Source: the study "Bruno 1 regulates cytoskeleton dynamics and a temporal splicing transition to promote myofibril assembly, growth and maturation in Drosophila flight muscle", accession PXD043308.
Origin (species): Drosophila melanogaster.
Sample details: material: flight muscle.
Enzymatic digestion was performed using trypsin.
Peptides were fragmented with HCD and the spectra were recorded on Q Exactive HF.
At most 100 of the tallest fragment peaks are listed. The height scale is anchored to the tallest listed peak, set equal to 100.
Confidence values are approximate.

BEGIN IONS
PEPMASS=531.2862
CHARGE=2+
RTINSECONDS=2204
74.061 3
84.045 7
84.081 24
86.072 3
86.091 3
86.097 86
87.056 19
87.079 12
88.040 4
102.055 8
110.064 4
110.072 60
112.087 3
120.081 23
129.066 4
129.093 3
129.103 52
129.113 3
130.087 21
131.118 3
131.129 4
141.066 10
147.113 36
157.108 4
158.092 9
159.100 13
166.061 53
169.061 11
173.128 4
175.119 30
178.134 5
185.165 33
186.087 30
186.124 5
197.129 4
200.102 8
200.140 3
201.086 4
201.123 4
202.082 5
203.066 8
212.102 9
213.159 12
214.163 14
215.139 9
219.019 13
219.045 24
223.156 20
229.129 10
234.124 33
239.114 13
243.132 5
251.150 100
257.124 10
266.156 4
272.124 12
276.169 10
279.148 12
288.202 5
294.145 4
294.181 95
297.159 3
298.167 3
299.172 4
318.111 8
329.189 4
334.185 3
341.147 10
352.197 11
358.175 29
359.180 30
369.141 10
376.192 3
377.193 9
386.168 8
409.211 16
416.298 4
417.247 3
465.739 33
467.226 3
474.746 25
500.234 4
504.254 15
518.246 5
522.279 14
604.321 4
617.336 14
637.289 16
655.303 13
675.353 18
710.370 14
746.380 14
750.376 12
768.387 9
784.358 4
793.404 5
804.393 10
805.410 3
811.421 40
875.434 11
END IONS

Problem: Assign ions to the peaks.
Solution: y1+ +K 147.113; y2+ +F 294.181; y3+ +D 409.211; y6+ +STI 710.370; y7+ +T 811.421; y8++ +H 474.746; b2+ +IH 251.150; b3+ +T 352.197; b7+ 768.387; y1-H2O+ 129.103; y1-NH3+ 130.087; y2-H2O+ 276.169; y7-H2O+ 793.404; y8-H2O++ 465.739; b3-H2O+ 334.185; b7-H2O+ 750.376; a2+ 223.156; prec-H2O++ 522.279; int. TI-H2O 197.129; int. TI 215.139; int. HT 239.114; immonium T 74.061; immonium K-NH3 84.081; immonium L/I 86.097; immonium D 88.040; immonium H 110.072; immonium F 120.081

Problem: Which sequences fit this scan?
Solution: IHTSTIDFK - 99%

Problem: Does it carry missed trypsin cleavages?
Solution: No missed cleavages.